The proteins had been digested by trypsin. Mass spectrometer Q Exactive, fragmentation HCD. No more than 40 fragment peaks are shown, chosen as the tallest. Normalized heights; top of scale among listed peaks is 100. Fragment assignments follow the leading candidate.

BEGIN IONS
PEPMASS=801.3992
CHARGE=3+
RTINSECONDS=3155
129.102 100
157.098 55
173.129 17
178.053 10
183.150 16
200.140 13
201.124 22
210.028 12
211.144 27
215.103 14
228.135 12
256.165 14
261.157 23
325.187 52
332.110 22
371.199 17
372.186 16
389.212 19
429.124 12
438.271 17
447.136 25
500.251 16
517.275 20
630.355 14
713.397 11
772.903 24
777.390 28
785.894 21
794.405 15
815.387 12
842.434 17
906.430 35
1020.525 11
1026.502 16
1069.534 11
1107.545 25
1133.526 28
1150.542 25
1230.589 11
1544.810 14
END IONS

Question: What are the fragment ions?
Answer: {"y2": 261.157, "y3": 389.212, "y4": 517.275, "y5": 630.355, "y6": 777.390, "y7": 906.430, "y9": 1150.542, "y13^2": 794.405, "b2": 157.098, "b3": 256.165, "b4": 371.199, "b8": 815.387, "y3-NH3": 372.186, "y4-NH3": 500.251, "y6-CH4SO": 713.397, "y9-NH3": 1133.526, "y13-NH3^2": 785.894, "y14-NH3^2": 842.434, "a2": 129.102, "int IS-CO": 173.129, "int LP-CO": 183.150, "int LN-CO": 200.140, "int IS": 201.124, "int LP": 211.144, "int VD": 215.103, "int LN": 228.135, "int PLN": 325.187, "int DSE": 332.110, "int LPLN": 438.271, "int DSED": 447.136}

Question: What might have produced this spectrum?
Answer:
1. GVVDSEDLPLNISR[Deamidated]EM[Oxidation]LQQNK - probable

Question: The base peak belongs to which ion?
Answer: At m/z 129.102 the ion is a2, which denotes the first 2 residues (GV), charge 1+, minus CO.

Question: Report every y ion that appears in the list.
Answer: y2, y3, y4, y5, y6, y7, y9 and y13.